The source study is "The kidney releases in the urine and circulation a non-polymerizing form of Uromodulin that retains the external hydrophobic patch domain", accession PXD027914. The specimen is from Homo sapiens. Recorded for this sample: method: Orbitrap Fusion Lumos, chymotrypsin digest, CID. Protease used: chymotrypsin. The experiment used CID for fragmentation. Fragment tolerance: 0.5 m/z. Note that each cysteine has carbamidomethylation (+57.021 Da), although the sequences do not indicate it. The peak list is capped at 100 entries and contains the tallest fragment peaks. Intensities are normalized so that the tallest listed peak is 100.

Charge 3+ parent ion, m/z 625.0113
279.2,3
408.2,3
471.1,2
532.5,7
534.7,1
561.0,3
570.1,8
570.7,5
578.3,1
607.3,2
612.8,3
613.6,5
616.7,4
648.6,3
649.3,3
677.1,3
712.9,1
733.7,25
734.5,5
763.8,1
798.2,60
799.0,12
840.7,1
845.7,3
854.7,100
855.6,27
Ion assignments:
- 279.2: y2
- 408.2: y3
- 570.1: b16^3
- 612.8: b11^2
- 648.6: b12^2
- 677.1: b13^2
- 733.7: b14^2
- 798.2: b15^2
- 854.7: b16^2
First choice: AIEKAVQEAQRAGIEIF 99%
Modified residues: none | Calculated monoisotopic mass: 1872.0105 Da | Cleavages seen: 6 of 16 | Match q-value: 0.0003 | Taxon: Homo sapiens | Order not fixed by the main ion series: A1-R11